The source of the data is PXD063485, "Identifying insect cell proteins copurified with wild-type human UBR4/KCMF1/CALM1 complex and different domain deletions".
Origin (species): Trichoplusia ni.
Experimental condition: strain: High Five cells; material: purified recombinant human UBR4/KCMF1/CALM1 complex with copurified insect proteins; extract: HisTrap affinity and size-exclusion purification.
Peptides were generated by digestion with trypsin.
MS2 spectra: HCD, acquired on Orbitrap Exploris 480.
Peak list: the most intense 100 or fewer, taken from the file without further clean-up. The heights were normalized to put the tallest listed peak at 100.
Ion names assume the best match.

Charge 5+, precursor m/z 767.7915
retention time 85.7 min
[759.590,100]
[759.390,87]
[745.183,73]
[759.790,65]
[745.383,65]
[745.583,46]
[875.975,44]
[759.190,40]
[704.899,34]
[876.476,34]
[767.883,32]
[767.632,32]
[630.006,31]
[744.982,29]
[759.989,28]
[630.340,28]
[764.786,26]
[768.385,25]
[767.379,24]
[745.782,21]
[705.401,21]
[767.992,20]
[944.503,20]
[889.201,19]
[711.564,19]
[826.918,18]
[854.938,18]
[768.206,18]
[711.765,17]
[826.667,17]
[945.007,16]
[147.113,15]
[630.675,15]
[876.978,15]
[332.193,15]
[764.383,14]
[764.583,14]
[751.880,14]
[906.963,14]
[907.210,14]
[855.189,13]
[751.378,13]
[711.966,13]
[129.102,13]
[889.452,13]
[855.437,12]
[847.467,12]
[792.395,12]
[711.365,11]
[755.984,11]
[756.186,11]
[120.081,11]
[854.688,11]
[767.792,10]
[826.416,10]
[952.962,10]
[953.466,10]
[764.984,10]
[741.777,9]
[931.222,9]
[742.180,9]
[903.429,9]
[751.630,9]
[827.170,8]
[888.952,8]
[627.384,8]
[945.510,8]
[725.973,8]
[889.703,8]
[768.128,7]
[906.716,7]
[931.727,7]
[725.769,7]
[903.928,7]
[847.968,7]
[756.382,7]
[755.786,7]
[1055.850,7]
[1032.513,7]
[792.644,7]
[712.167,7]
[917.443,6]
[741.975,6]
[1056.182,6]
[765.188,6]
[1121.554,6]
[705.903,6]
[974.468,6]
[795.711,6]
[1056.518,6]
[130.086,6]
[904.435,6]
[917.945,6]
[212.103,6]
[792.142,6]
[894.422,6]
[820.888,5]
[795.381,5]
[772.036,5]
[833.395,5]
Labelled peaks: y(1) 147.113, y(3) 332.193, y(6) 627.384, y(13)^2+ 704.899, y(16)^2+ 847.467, y(17)^2+ 875.975, y(18)^2+ 944.503, y(18)^3+ 630.006, y(31)^5+ 711.365, y(33)^5+ 744.982, b(2) 212.103, b(16)^2+ 974.468, b(22)^3+ 833.395, y(1)-H2O 129.102, y(1)-NH3 130.086, precursor-NH3^5+ 764.383, precursor^5+ 767.792, F immonium 120.081, y(18)^3+ 13C 630.340, y(18)^3+ 13C2 630.675, y(13)^2+ 13C 705.401, y(13)^2+ 13C2 705.903, y(31)^5+ 13C 711.564, y(31)^5+ 13C2 711.765, y(31)^5+ 13C3 711.966, y(33)^5+ 13C 745.183, y(33)^5+ 13C2 745.383, y(33)^5+ 13C3 745.583, precursor-NH3^5+ 13C 764.583, precursor-NH3^5+ 13C2 764.786, precursor-NH3^5+ 13C3 764.984, precursor^5+ 13C 767.992, y(16)^2+ 13C 847.968, y(17)^2+ 13C 876.476, y(17)^2+ 13C2 876.978, y(18)^2+ 13C 945.007, y(18)^2+ 13C2 945.510
Candidates, best first: {"[+43.0058]-APAHLHRFYNNYSSFVHGGLDAPNRETLPVVGQK": 0.25, "another sequence or form": 0.75}